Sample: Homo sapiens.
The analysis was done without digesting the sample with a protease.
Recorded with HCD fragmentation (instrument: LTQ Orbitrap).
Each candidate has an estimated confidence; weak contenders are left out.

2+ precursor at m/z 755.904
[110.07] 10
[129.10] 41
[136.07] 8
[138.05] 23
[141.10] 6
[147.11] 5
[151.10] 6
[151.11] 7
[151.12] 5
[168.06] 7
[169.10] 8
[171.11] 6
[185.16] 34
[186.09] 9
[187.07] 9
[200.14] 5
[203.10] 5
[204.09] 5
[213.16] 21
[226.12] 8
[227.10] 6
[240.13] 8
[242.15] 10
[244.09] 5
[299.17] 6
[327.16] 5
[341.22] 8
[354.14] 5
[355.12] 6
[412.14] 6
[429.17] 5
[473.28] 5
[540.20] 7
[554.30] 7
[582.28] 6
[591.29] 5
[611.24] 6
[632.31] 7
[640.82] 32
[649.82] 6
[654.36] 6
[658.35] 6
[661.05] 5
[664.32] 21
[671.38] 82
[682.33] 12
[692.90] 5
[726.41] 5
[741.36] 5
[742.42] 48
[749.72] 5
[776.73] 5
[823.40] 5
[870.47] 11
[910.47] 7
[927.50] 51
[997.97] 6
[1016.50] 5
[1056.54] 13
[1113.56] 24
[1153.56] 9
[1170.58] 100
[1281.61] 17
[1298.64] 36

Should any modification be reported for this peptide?
No, none to report.

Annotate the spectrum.
141.10 is internal AP-CO; 169.10 is internal AP; 171.11 is y(2)-H2O+; 185.16 is a(2)+; 186.09 is internal QG; 187.07 is internal GE; 213.16 is b(2)+; 242.15 is internal LQ; 244.09 is internal GGE; 299.17 is y(3)-H2O+; 341.22 is b(3)+; 473.28 is y(4)+; 554.30 is internal PTRQA; 640.82 is y(13)-H2O++; 649.82 is y(13)++; 654.36 is y(6)-NH3+; 671.38 is y(6)+; 742.42 is y(7)+; 870.47 is y(8)+; 910.47 is y(9)-NH3+; 927.50 is y(9)+; 1056.54 is y(10)+; 1113.56 is y(11)+; 1153.56 is y(12)-NH3+; 1170.58 is y(12)+; 1281.61 is y(13)-NH3+; 1298.64 is y(13)+

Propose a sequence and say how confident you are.
VLQGGEGQAPTRQAV
Confidence in the match: 0.99